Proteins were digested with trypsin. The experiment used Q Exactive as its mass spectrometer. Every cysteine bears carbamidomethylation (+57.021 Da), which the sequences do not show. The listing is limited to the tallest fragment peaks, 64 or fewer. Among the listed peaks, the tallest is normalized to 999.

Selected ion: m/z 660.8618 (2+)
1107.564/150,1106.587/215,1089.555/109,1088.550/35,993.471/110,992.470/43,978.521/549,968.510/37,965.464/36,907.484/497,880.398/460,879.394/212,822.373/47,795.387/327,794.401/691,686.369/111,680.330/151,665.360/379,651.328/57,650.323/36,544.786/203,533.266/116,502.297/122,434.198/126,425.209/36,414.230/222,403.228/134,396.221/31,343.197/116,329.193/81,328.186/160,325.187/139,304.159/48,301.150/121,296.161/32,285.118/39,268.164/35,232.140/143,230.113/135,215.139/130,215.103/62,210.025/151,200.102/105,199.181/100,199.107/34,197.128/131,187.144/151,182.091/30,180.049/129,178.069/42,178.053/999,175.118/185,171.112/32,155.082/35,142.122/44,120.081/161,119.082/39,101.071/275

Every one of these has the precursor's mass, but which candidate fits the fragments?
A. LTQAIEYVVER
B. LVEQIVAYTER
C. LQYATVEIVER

LTQAIEYVVER, candidate A.

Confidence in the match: 0.99
Peaks accounted for:
175.118	y1
304.159	y2
403.228	y3
502.297	y4
665.360	y5
794.401	y6
907.484	y7
978.521	y8
1106.587	y9
215.139	b2
343.197	b3
414.230	b4
1089.555	y9-NH3
544.786	y9-H2O²⁺
197.128	b2-H2O
325.187	b3-H2O
396.221	b4-H2O
187.144	a2
200.102	QA internal
230.113	TQ internal
301.150	TQA internal
101.071	immonium Q
Probably co-isolated: VDLIGGDQAFER (2+, m/z 660.33): b2 215.103, b3 328.186, y5 650.323, y7 822.373, y8 879.394, y9 992.470